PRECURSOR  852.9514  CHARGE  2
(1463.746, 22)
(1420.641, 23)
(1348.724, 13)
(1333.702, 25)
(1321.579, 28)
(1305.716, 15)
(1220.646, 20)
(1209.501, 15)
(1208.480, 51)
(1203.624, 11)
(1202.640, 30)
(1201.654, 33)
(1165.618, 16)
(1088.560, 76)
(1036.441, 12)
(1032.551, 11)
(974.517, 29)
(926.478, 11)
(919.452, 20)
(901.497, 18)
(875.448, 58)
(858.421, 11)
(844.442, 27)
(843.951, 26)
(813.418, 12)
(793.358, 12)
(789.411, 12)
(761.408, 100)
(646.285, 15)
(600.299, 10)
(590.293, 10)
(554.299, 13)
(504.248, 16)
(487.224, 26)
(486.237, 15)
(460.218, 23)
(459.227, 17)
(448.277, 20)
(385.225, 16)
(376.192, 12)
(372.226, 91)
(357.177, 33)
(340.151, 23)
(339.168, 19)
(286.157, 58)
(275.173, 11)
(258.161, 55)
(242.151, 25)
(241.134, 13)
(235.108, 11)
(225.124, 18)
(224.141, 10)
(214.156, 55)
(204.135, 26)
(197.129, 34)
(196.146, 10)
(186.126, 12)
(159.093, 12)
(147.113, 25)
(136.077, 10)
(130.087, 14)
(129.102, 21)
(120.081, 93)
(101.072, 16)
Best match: QLDFINVNPSETSLK
Estimated probability: 99%
Modified residues: none
Molecular formula: C75H121N19O26
Error: +8.9 ppm
Backbone bonds with an ion: 9 of 14
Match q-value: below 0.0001
Protein: Sigma-like sequence protein 1, mitochondrial (SLS1, P42900)
Taxon: Saccharomyces cerevisiae
Fragment annotation: 761.41 is y7+, 120.08 is imm(F), 1088.56 is y10+, 875.45 is y8+, 214.16 is a2+, 1201.65 is y11+, 357.18 is b3+, 974.52 is y9+, 844.44 is prec-NH3++, 487.22 is b4-NH3+, 843.95 is prec-H2O++, 242.15 is b2+, 147.11 is y1+, 340.15 is b3-NH3+, 1463.75 is y13+, 129.10 is y1-H2O+, 448.28 is y4+, 339.17 is b3-H2O+, 225.12 is b2-NH3+, 101.07 is a1+, 504.25 is b4+, 486.24 is b4-H2O+, 130.09 is y1-NH3+, 1348.72 is y12+, 813.42 is b7-NH3+, 926.48 is b8-H2O+, 858.42 is y8-NH3+, 224.14 is b2-H2O+, 600.30 is b5-NH3+

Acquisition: Sample: Saccharomyces cerevisiae. Conditions of this sample: material: mitochondria; genotype: wild type; method: Orbitrap Exploris 480, DDA positive mode. Digested with trypsin. Frag. method: HCD.